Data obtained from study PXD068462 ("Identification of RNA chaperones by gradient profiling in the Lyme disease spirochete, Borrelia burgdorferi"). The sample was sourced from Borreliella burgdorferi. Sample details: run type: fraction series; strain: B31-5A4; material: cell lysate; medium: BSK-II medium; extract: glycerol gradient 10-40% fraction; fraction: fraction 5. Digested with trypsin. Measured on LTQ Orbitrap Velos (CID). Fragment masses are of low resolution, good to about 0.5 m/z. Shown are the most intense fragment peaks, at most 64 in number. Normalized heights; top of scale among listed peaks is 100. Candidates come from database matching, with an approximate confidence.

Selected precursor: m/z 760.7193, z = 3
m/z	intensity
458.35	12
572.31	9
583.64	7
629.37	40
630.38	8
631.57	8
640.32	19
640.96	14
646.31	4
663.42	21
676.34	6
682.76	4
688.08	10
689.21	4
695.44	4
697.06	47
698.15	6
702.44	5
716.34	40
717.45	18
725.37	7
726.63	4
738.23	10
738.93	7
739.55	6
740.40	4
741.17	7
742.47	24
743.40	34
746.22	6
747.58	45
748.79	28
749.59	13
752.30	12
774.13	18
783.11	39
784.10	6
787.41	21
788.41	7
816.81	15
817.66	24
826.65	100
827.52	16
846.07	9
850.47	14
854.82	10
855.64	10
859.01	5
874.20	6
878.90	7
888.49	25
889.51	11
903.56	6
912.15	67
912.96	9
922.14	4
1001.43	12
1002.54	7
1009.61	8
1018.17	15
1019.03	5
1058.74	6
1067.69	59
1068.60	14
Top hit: HSKDVQDVQEILTASGNPDVK
ID confidence: almost certain, 99%
Modifications: none
Share of listed intensity explained: 65%
Cleavages seen: 10 of 20
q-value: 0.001
Source protein: Pyruvate kinase (pyk, O51323)
Peak assignments: y4 458.35; y5 572.31; y6 629.37; y6 13C 630.38; b11-H2O^2 631.57; b11^2 640.32; b12-H2O^2 688.08; b6 695.44; b12^2 697.06; y7 716.34; y7 13C 717.45; b13^2 747.58; b14-H2O^2 774.13; b14^2 783.11; y8 787.41; y8 13C 788.41; b15-H2O^2 817.66; b15^2 826.65; b16-H2O^2 846.07; b16^2 854.82; y9 888.49; y9 13C 889.51; b17^2 912.15; y10 1001.43; y10 13C 1002.54; b19^2 1018.17; b20^2 1067.69